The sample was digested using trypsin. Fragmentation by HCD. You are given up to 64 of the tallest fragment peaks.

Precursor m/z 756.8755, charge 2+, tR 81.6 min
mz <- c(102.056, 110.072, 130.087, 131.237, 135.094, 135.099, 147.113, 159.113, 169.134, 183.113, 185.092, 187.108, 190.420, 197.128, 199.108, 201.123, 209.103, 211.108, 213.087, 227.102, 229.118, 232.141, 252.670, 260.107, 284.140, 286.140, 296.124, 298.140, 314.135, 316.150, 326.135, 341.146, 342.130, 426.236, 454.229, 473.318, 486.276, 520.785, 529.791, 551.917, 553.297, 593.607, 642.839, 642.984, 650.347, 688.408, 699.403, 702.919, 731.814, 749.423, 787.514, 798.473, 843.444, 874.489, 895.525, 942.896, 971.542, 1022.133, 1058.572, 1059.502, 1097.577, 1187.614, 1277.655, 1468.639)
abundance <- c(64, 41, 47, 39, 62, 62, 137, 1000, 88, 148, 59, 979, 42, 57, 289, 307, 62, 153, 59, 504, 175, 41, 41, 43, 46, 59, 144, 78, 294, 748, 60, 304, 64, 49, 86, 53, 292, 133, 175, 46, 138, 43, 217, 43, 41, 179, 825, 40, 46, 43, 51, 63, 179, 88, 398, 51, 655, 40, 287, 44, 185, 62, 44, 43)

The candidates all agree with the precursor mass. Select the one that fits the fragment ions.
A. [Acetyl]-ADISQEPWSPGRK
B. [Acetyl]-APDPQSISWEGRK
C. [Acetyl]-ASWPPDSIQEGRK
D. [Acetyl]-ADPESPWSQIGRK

D
b and y ion matches: 2 for A, 4 for B, 1 for C and 11 for D.

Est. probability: 0.99
Marked peaks:
E immonium	102.056
y1-17	130.087
y1	147.113
int(PES-18)	296.124
a3	298.140
int(PES)	314.135
b3	326.135
int(DPE)	342.130
y4	473.318
y8^2	486.276
y9-18^2	520.785
y9^2	529.791
y11^2	642.839
y6	688.408
y7	874.489
y8	971.542
y9	1058.572
y10	1187.614